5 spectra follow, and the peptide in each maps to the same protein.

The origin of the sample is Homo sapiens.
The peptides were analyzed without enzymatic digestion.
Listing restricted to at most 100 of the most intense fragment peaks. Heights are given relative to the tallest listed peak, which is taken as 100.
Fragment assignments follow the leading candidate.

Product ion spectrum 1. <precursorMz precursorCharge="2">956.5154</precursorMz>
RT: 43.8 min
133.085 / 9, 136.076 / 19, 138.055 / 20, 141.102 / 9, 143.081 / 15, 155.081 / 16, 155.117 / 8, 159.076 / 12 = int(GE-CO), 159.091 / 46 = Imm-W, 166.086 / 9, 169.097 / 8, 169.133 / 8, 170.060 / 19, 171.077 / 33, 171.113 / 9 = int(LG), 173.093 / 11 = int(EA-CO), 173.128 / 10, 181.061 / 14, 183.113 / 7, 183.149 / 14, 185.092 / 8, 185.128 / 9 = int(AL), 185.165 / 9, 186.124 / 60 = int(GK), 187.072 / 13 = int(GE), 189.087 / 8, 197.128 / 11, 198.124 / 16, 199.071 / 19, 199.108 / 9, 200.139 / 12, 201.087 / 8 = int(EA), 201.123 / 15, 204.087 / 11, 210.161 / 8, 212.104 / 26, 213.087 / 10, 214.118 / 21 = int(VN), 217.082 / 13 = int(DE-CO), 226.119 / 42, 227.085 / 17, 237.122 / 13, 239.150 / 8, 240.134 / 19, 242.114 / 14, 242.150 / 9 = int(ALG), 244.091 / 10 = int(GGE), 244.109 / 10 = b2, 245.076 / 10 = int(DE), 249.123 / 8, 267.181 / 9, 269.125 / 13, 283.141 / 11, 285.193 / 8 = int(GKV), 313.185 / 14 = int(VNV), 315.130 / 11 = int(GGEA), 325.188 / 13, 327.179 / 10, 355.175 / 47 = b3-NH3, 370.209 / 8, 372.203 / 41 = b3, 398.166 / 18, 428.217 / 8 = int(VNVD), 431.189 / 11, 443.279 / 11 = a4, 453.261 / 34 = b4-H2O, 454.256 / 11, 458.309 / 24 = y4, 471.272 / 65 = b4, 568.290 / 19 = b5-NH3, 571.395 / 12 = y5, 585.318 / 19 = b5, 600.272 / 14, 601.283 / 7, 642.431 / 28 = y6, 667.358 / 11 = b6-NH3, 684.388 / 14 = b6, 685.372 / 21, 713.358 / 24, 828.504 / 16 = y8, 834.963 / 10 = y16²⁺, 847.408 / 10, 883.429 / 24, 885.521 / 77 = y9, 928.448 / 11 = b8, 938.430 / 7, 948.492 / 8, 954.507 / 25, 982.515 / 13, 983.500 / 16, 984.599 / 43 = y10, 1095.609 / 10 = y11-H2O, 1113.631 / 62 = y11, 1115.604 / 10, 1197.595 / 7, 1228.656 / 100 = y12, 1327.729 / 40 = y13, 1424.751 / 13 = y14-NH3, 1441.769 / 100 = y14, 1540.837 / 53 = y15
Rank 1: WGKVNVDEVGGEALGRLL
Probability: 0.99

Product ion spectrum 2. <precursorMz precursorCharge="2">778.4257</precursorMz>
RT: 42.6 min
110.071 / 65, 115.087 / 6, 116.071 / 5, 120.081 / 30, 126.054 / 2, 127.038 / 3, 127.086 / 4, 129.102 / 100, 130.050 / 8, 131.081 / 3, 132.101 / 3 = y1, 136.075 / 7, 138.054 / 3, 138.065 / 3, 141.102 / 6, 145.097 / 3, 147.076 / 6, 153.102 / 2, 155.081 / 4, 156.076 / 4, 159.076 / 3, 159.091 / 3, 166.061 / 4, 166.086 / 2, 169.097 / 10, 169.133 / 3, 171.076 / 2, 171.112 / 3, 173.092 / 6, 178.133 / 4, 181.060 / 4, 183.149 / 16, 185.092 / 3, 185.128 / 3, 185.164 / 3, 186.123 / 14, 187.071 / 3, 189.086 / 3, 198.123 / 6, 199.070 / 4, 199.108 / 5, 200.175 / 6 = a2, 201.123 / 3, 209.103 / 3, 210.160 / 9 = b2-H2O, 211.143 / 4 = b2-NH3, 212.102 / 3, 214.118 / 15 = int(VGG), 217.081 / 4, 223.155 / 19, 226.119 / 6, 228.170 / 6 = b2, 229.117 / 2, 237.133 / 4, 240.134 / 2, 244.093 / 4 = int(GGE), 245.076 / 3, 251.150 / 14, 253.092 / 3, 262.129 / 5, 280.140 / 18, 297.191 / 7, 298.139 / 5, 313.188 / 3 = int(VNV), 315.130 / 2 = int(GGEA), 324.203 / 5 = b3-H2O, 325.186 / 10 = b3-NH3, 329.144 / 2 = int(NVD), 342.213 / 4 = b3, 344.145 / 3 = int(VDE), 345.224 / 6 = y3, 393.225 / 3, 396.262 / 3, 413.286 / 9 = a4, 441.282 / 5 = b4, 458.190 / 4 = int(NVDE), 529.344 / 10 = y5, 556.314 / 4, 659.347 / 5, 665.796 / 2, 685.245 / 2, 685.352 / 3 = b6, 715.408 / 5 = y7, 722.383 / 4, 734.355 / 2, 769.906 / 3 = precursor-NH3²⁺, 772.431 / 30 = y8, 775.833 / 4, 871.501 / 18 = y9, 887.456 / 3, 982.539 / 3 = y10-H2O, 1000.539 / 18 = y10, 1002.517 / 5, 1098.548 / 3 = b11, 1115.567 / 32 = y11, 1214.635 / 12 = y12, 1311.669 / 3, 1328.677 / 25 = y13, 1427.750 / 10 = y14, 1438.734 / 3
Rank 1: KVNVDEVGGEALGRL
Probability: 0.99

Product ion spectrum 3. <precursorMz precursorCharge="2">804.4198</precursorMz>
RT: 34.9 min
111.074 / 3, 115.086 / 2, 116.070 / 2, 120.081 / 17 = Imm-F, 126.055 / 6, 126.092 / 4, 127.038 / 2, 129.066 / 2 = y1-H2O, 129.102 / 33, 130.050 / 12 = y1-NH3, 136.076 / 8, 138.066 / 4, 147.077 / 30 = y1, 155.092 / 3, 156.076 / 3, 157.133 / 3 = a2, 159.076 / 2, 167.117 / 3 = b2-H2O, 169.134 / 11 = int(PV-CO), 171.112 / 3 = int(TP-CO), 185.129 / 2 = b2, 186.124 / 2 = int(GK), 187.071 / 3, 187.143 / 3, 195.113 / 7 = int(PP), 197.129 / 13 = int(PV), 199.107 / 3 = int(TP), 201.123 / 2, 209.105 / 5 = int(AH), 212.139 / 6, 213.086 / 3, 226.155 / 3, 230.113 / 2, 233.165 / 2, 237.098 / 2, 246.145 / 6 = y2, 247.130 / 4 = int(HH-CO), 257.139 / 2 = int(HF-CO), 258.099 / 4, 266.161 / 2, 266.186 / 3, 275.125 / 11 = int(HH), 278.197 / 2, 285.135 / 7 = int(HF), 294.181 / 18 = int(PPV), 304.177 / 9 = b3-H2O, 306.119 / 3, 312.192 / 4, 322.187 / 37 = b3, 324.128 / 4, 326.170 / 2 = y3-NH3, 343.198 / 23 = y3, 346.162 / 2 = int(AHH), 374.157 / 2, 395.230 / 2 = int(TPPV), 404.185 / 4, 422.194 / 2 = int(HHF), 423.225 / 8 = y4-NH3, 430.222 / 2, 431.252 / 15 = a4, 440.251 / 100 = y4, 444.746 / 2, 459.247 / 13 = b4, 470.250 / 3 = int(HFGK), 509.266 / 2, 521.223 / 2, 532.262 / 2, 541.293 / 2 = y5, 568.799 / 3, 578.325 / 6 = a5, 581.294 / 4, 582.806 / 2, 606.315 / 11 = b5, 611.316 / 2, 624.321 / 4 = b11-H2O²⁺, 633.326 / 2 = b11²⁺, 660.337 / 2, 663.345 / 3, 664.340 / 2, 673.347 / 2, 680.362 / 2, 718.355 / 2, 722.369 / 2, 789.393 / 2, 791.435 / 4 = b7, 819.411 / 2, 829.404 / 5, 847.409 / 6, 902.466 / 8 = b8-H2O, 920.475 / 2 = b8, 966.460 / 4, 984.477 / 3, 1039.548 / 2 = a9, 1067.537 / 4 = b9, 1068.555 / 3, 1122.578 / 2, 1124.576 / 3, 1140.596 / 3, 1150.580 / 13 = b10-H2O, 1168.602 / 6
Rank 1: LAHHFGKEFTPPVQ
Probability: 0.99

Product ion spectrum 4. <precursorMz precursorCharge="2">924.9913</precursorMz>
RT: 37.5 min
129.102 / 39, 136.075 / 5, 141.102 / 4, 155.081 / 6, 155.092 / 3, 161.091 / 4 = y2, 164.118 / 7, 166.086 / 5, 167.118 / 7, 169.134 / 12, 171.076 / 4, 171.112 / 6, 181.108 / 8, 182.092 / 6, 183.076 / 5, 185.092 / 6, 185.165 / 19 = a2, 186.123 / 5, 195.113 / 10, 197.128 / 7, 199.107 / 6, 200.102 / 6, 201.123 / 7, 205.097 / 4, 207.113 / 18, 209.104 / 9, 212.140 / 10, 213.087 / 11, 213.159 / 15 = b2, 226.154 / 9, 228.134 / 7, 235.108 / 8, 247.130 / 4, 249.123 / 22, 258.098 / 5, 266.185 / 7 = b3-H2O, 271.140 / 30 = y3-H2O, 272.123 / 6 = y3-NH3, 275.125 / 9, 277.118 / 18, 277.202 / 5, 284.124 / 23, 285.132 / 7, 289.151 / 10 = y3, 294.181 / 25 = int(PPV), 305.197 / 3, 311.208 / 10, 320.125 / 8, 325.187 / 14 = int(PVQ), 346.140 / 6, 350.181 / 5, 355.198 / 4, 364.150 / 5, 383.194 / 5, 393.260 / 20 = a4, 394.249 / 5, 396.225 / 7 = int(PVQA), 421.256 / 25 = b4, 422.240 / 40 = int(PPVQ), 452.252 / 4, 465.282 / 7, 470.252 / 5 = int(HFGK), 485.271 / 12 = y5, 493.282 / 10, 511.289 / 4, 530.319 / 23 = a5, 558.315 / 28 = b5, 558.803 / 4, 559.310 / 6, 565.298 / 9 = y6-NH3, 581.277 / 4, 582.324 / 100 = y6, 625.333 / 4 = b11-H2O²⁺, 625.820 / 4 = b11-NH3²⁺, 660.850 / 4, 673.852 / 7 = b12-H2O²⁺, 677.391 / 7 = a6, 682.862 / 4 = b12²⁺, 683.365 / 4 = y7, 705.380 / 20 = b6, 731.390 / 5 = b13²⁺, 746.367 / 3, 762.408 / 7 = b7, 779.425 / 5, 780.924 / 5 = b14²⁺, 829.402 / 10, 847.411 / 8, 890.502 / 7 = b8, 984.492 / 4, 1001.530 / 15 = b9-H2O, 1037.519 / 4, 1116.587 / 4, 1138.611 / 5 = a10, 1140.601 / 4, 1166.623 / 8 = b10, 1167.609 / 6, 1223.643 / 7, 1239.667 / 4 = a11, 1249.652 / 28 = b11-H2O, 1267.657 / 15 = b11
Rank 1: VLAHHFGKEFTPPVQAA
Probability: 0.99

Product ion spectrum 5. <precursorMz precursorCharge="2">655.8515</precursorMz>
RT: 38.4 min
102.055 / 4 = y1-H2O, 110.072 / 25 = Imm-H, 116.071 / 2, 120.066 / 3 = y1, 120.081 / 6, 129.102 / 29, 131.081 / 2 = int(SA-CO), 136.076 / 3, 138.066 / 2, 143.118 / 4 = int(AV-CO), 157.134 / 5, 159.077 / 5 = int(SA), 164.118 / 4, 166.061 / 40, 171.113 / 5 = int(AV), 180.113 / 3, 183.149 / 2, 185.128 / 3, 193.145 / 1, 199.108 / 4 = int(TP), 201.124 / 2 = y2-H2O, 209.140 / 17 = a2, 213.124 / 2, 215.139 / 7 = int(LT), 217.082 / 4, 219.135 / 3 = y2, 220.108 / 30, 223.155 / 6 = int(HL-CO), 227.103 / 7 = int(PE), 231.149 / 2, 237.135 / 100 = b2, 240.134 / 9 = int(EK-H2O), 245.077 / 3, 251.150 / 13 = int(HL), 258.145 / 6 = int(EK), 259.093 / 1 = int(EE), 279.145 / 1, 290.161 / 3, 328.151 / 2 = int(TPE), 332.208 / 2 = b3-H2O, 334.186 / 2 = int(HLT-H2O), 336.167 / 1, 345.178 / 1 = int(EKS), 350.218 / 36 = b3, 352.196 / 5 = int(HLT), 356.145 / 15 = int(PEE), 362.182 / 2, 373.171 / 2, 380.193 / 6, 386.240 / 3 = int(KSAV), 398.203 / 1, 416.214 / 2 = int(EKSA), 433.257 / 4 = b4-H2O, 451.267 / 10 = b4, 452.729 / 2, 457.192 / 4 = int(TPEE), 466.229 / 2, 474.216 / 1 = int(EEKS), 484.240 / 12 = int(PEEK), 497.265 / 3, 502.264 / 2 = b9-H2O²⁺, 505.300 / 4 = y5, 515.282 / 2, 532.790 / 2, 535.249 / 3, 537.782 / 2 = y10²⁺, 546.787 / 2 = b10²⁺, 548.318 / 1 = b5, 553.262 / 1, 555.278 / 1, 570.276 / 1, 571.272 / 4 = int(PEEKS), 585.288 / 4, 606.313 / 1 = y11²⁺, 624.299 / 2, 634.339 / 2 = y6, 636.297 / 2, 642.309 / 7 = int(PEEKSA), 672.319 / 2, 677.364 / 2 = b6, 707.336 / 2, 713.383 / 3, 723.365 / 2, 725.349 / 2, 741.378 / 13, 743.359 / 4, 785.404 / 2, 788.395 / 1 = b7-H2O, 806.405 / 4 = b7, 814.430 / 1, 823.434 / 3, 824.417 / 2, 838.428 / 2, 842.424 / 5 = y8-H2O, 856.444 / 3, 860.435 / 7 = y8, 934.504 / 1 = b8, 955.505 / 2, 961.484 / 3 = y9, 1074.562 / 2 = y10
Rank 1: VHLTPEEKSAVT
Probability: 0.99

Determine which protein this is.
Hemoglobin subunit beta (HBB, P68871).

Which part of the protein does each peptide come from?
VHLTPEEKSAVT (2-13), WGKVNVDEVGGEALGRLL (16-33), KVNVDEVGGEALGRL (18-32), VLAHHFGKEFTPPVQAA (114-130), LAHHFGKEFTPPVQ (115-128).

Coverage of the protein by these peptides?
Sequence coverage: 47/147 residues, 32%.